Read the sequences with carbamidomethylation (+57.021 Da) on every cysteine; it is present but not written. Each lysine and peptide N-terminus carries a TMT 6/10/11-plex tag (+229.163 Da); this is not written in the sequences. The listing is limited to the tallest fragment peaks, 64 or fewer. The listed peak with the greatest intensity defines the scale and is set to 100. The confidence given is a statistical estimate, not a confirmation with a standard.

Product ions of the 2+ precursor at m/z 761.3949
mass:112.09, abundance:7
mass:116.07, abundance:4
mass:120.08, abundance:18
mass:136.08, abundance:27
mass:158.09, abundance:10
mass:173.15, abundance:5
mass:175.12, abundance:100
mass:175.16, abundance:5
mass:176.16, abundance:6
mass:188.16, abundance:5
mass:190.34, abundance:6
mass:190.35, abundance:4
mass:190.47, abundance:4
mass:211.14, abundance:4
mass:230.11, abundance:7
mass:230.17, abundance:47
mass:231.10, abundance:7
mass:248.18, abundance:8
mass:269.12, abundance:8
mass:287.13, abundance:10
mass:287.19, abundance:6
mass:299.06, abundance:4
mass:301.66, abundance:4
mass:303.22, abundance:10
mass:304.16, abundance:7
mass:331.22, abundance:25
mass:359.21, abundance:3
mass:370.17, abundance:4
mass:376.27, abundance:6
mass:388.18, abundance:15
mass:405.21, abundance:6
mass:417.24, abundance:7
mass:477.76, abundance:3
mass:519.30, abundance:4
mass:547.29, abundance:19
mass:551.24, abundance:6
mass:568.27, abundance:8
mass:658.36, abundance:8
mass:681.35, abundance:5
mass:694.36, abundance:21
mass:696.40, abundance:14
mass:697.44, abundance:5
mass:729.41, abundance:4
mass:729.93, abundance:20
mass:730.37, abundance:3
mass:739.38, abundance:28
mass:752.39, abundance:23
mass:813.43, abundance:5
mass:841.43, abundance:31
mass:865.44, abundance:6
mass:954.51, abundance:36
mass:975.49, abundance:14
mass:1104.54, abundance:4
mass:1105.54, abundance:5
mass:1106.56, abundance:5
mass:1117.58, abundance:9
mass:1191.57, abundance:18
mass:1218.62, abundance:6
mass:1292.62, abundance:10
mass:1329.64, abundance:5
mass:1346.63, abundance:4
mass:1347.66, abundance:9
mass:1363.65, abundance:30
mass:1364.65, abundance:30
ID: TSEFFLYTER
Estimated confidence: 0.99
PTMs: only the fixed ones
Molecular formula: C68[13C]4H105N14[15N]O21
Calculated mass: 1520.7714 Da
Mass error: +2.5 ppm
Explained intensity: 65%
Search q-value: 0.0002
Order taken from the database: none
Assignments: y(1) (175.12) | y(2) (304.16) | y(3) (405.21) | y(4) (568.27) | y(5) (681.35) | y(7) (975.49) | y(8) (1104.54) | y(9) (1191.57) | b(1) (331.22) | b(3) (547.29) | b(4) (694.36) | b(5) (841.43) | b(6) (954.51) | b(7) (1117.58) | b(8) (1218.62) | b(9) (1347.66) | y(1)-NH3 (158.09) | y(2)-NH3 (287.13) | y(3)-NH3 (388.18) | y(4)-NH3 (551.24) | a(1) (303.22) | a(3) (519.30) | a(5) (813.43) | prec-H2O++ (752.39) | internal-TE (231.10) | imm R-NH3 (112.09) | imm F (120.08) | imm Y (136.08) | cleaved tag (230.17) | y(8) 13C (1105.54)
Further peaks fit a co-eluting peptide: EALDAVYDLER, 2+, precursor 761.90. Ions: y(3) (417.24) | b(4) (658.36) | y(7) (865.44) | b(8) (1106.56)

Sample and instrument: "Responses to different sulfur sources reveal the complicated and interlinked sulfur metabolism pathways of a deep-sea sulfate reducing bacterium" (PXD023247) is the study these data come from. The material is from Oceanidesulfovibrio marinus. Sample details: run type: fraction series; strain: CS1; material: cells. Proteolytic enzyme: trypsin. MS2 spectra: HCD, acquired on Q Exactive Plus.